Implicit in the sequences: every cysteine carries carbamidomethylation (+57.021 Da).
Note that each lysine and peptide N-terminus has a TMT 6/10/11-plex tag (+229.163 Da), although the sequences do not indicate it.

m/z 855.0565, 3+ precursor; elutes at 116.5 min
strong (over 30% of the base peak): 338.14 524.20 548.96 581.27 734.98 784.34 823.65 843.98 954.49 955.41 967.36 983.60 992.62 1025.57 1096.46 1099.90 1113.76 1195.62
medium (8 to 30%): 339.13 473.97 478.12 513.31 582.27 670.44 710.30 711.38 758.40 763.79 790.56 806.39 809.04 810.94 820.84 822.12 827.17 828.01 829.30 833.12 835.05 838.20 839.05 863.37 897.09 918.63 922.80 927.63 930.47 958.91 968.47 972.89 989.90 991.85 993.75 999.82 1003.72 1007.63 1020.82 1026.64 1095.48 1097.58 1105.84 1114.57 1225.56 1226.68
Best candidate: DEYFAVAAENEQEQEGWYR
Conf.: 99%
Modified residues: only the fixed ones; Molecular formula: C111[13C]4H160N27[15N]O39; Monoisotopic mass: 2562.1502 Da; Precursor mass error: -1.0 ppm; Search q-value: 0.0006; Protein: Insulin receptor substrate 2 (IRS2, Q9Y4H2); Position in protein: 119-137; Measured neutral mass: 2562.148 Da; Order not shown by the fragments: D1-F4, A5-V6, Y18-R19
Fragment matches: y2 (338.14); y3 (524.20); y4 (581.27); y5 (710.30); y6 (838.20); y7 (967.36); y8 (1095.48); b4 (784.34); b6 (954.49); b7 (1025.57); b8 (1096.46); b9 (1225.56); b10(2+) (670.44); b11(2+) (734.98); b13(2+) (863.37); b14(2+) (927.63); b15(2+) (991.85); b17(2+) (1113.76); b14-H2O(2+) (918.63); y4 iso1 (582.27); y5 iso1 (711.38); y6 iso1 (839.05); y7 iso1 (968.47); b7 iso1 (1026.64); b8 iso1 (1097.58); b9 iso1 (1226.68)

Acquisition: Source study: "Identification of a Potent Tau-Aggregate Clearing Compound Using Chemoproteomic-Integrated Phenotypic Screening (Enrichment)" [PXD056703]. Sample from Homo sapiens. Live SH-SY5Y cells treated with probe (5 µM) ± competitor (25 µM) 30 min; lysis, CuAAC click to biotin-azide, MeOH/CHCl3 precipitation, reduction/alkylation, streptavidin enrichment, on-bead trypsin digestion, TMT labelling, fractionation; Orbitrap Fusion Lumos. The sample: strain: SH-SY5Y; material: cell lysate; extract: streptavidin enrichment of probe-labelled proteins. Enzyme used for proteolysis: trypsin. MS/MS on Orbitrap Fusion Lumos, fragmentation by CID. Expect fragment mass errors of up to 0.5 m/z.